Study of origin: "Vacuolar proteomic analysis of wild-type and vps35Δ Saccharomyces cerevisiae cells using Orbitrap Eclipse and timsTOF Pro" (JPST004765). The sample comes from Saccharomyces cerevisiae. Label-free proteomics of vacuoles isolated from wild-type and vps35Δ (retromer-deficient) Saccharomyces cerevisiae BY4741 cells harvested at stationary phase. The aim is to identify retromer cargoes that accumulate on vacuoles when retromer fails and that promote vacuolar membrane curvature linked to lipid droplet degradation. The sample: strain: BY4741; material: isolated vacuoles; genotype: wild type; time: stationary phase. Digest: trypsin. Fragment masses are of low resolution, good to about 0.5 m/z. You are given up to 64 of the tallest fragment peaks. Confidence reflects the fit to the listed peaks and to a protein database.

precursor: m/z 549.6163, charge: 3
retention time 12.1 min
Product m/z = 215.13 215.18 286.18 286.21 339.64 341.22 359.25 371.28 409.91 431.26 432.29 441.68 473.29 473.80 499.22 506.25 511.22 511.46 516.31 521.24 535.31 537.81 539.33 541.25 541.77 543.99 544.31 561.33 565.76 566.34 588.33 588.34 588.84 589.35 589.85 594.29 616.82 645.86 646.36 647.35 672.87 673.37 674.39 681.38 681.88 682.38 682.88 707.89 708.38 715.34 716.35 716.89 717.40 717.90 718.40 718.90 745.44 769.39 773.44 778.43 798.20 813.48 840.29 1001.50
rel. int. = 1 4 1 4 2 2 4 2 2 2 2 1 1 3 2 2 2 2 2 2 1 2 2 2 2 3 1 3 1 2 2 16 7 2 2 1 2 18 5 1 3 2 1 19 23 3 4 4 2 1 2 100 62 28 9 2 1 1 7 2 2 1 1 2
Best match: TLAADTEIDRESGIR, probability 0.99
Theoretical neutral mass: 1645.8271 Da
Precursor mass error: -0.0 ppm
Bonds covered: 7 of 14
Protein: Aspartyl aminopeptidase 4 (APE4, P38821)
Measured neutral mass: 1645.827 Da
Specificity: one end was not made by the enzyme
Residues the ladder does not order: T6-D9, E11-R15
What each peak is: {"716.89": "y13(2+)", "717.40": "y6", "681.38": "y12(2+)", "645.86": "y11(2+)", "588.34": "y10(2+)", "773.44": "y14(2+)", "707.89": "y13-H2O(2+)", "286.21": "b3", "215.18": "b2", "561.33": "y5"}